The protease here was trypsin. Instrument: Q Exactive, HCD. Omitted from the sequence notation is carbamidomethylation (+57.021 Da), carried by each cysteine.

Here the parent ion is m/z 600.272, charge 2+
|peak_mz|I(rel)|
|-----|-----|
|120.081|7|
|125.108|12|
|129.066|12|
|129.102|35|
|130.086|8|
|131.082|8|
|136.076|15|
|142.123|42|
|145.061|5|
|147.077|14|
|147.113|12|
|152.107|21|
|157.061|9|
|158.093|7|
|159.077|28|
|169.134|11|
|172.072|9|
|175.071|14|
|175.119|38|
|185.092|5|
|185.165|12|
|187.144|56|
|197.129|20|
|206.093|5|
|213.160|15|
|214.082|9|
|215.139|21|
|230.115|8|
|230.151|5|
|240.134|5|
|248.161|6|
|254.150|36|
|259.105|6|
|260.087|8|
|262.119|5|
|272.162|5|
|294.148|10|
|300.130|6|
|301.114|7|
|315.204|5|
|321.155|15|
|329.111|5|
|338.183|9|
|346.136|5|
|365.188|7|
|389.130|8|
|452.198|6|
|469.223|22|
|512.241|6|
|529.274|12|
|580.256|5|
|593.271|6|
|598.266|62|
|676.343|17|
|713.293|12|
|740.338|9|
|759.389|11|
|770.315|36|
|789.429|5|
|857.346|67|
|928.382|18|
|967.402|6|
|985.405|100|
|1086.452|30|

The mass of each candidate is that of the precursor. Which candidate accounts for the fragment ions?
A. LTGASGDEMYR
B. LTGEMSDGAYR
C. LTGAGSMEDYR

Option A: LTGASGDEMYR.

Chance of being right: 99%
Ions assigned: internal-GA 129.07, internal-TG-CO 131.08, immonium Y 136.08, internal-SG 145.06, y1-NH3+ 158.09, internal-TG 159.08, y1+ 175.12, a2+ 187.14, b2-H2O+ 197.13, b2+ 215.14, internal-TGA 230.12, b3-H2O+ 254.15, internal-SGD 260.09, b3+ 272.16, y2-NH3+ 321.16, y2+ 338.18, internal-SGDE 389.13, y3-NH3+ 452.20, y3+ 469.22, y4-H2O+ 580.26, y4+ 598.27, y5+ 713.29, y6+ 770.32, y7+ 857.35, y8+ 928.38, y9-H2O+ 967.40, y9+ 985.41, y10+ 1086.45